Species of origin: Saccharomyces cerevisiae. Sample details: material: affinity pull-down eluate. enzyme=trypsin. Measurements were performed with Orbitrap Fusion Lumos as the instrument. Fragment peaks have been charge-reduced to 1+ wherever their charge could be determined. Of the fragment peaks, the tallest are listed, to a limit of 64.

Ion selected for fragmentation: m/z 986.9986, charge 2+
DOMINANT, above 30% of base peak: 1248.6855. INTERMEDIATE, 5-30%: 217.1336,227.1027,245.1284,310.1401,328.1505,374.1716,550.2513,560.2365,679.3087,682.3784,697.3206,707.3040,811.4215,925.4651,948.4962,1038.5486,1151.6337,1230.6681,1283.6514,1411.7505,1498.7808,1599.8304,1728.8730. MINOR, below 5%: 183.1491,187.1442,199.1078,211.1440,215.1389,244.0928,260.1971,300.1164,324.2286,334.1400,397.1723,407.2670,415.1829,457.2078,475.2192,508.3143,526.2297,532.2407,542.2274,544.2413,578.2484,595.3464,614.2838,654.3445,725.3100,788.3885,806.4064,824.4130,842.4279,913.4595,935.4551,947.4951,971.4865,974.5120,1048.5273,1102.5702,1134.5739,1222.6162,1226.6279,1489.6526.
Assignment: FPETSYPILNESSTFLK (confident, 99%)
Mods: none | Explained intensity: 80% | Backbone bonds with an ion: 15 of 16 | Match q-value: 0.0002 | Order not shown by the fragments: L16-K17
Labelled peaks: 260.1971 -> y(2); 407.2670 -> y(3); 508.3143 -> y(4); 595.3464 -> y(5); 682.3784 -> y(6); 811.4215 -> y(7); 925.4651 -> y(8); 1038.5486 -> y(9); 1151.6337 -> y(10); 1248.6855 -> y(11); 1411.7505 -> y(12); 1498.7808 -> y(13); 1599.8304 -> y(14); 1728.8730 -> y(15); 913.4595 -> y(16)++; 245.1284 -> b(2); 374.1716 -> b(3); 475.2192 -> b(4); 725.3100 -> b(6); 935.4551 -> b(8); 1048.5273 -> b(9); 1230.6681 -> y(11)-H2O; 457.2078 -> b(4)-H2O; 544.2413 -> b(5)-H2O; 707.3040 -> b(6)-H2O; 217.1336 -> a(2); 697.3206 -> a(6); 183.1491 -> int(PI-CO); 199.1078 -> int(PE-CO); 211.1440 -> int(PI); 227.1027 -> int(PE); 244.0928 -> int(NE); 310.1401 -> int(PET-H2O); 324.2286 -> int(PIL); 328.1505 -> int(PET); 415.1829 -> int(PETS); 578.2484 -> int(PETSY); 654.3445 -> int(PILNES)